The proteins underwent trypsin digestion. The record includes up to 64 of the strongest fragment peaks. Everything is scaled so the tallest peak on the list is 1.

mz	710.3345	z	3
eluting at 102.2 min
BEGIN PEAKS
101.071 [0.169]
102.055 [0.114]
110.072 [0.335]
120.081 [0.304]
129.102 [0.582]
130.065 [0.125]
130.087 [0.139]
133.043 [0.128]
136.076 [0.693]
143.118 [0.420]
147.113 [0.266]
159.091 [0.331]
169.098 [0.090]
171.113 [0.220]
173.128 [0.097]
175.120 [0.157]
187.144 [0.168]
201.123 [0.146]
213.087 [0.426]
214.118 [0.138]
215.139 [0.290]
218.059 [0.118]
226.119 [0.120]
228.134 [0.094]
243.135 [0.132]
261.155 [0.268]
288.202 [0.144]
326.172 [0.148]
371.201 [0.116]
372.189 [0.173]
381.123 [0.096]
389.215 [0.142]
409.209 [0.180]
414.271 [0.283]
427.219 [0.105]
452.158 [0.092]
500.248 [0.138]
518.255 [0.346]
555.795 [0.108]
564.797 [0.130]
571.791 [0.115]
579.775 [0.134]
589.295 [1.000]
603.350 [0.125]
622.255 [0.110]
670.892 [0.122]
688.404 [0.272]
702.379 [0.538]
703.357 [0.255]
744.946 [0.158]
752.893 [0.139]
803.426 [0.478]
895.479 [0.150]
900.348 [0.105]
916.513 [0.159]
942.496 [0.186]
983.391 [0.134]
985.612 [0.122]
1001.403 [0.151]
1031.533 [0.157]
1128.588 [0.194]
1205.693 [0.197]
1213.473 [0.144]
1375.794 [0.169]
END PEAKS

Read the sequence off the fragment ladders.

A neutral mass of 2127.982 Da follows from the precursor at m/z 710.3345 with charge 3+.

y series, reading in from the C-terminus, initial value water plus a proton (19.018):
y1 147.113: +128.095 = K
y2 261.155: +114.042 = N
y3 389.215: +128.060 = Q
y4 518.255: +129.040 = E
y5 589.295: +71.040 = A
y6 702.379: +113.084 = L/I
y7 803.426: +101.047 = T
y8 916.513: +113.087 = L/I
y9 1031.533: +115.020 = D
y10 1128.588: +97.055 = P
From the last y ion up to MH+: 1000.40 = unidentified residues

b series, read from the N-terminus, starting from a proton (1.007):
b2 171.113: +170.106 = possibly A + V, or G + L/I
b3 228.134: +57.021 = G
b? 900.348: +672.214 = unidentified residues
b? 1001.403: +101.055 = T
b? 1213.473: +212.070 = possibly D + P

Combined: <170.106>G<672.214>TPDLTLAEQNK. These steps give only the mass of each gap. L is written for L/I.

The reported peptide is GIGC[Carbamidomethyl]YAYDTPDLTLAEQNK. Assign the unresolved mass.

170.106 Da is GI, whose residues add up to 170.106.
672.214 Da is C[Carbamidomethyl]YAYD, whose residues add up to 672.221.
Total: 2127.978 Da calculated, 2127.982 Da from the precursor.

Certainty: secure
Ions assigned:
* 147.113 = y1
* 261.155 = y2
* 389.215 = y3
* 518.255 = y4
* 589.295 = y5
* 702.379 = y6
* 803.426 = y7
* 916.513 = y8
* 1031.533 = y9
* 1128.588 = y10
* 564.797 = y10^2+
* 171.113 = b2
* 228.134 = b3
* 900.348 = b8
* 1001.403 = b9
* 1213.473 = b11
* 129.102 = y1-H2O
* 130.087 = y1-NH3
* 371.201 = y3-H2O
* 372.189 = y3-NH3
* 500.248 = y4-H2O
* 555.795 = y10-H2O^2+
* 983.391 = b9-H2O
* 143.118 = a2
* 187.144 = internal LT-CO
* 213.087 = internal PD
* 215.139 = internal LT
* 218.059 = internal GC[Carbamidomethyl]
* 326.172 = internal PDL
* 381.123 = internal GC[Carbamidomethyl]Y
* 427.219 = internal TPDL
* 452.158 = internal GC[Carbamidomethyl]YA
* 101.071 = immonium Q
* 102.055 = immonium E
* 133.043 = immonium C(cam)
* 136.076 = immonium Y